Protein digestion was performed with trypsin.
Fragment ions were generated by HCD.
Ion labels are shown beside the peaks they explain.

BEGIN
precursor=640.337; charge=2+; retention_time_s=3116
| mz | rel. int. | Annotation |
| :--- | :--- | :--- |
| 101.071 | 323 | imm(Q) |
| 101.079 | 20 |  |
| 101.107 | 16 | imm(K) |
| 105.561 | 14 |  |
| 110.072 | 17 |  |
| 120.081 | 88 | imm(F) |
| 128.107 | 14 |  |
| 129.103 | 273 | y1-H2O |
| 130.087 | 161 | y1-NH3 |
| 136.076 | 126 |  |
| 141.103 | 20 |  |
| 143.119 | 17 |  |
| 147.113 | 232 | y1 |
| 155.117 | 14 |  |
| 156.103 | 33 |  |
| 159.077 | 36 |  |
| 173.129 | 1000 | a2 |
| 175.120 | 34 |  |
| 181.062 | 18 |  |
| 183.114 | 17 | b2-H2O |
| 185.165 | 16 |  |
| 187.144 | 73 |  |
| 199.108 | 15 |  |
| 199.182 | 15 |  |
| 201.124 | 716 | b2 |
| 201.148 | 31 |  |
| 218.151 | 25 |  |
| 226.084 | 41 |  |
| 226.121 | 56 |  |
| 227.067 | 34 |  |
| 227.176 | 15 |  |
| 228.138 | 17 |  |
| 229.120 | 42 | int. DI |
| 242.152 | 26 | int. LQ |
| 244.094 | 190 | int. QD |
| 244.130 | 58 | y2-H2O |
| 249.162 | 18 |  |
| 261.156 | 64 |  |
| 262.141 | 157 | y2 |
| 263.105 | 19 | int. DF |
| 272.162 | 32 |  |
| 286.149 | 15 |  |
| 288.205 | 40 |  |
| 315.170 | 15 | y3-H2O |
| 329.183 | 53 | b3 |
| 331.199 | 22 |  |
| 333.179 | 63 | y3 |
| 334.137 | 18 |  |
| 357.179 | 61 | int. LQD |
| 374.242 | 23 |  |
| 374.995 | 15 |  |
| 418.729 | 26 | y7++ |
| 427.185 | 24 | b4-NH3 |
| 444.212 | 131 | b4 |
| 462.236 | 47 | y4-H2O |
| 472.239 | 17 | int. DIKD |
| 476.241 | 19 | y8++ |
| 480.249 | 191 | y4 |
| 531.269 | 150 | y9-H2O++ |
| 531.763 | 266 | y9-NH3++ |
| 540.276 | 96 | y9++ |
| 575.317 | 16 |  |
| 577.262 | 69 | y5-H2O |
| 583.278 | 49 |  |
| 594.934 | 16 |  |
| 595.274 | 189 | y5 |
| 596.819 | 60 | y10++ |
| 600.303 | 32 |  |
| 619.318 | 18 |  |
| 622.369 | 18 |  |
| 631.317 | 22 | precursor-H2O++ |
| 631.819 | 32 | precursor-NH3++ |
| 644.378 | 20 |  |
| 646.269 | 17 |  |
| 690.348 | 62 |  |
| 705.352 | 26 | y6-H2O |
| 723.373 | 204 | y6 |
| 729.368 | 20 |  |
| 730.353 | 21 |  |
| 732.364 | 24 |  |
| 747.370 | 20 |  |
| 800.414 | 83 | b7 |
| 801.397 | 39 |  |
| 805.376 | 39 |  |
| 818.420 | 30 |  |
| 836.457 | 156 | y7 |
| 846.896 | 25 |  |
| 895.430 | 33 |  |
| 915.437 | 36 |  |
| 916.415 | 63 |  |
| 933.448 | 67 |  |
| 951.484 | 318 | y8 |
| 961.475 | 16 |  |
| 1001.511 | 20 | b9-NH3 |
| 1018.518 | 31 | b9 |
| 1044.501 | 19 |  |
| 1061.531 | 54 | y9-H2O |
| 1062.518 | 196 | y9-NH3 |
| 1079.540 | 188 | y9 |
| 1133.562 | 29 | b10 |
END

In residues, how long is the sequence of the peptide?
11 residues in total.

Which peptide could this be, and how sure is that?
SLQDIKDFADK [0.90]

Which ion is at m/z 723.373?
The ion observed at m/z 723.373 is y6. It represents the last 6 residues (KDFADK), charge 1+.